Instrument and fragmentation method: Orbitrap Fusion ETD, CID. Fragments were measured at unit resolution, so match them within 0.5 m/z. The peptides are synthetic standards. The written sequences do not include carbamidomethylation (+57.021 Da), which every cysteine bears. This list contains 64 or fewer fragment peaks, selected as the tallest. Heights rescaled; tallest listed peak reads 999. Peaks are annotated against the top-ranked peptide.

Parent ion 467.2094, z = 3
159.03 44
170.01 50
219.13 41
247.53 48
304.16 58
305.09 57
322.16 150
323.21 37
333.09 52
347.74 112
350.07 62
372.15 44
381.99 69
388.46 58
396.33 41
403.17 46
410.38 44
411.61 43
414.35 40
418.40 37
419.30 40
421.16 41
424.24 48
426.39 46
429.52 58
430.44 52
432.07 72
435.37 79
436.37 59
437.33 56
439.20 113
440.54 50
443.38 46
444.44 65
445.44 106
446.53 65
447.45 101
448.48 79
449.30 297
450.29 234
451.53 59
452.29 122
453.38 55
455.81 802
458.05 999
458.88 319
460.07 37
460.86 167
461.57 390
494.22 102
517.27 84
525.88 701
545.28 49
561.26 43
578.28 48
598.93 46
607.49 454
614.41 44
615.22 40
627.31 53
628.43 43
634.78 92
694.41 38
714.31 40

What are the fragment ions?
494.22	y5
694.41	y7 +SL
347.74	y7²⁺
525.88	y10²⁺ +NNQ
350.07	b2 +WY
578.28	b4 +NN
322.16	a2
607.49	y11²⁺ or y6
461.57	precursor-H2O³⁺

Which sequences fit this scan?
WYNNQSLGHGSH (almost certain, 99%)

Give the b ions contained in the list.
b2 and b4.

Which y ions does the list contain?
y5, y7 and y10.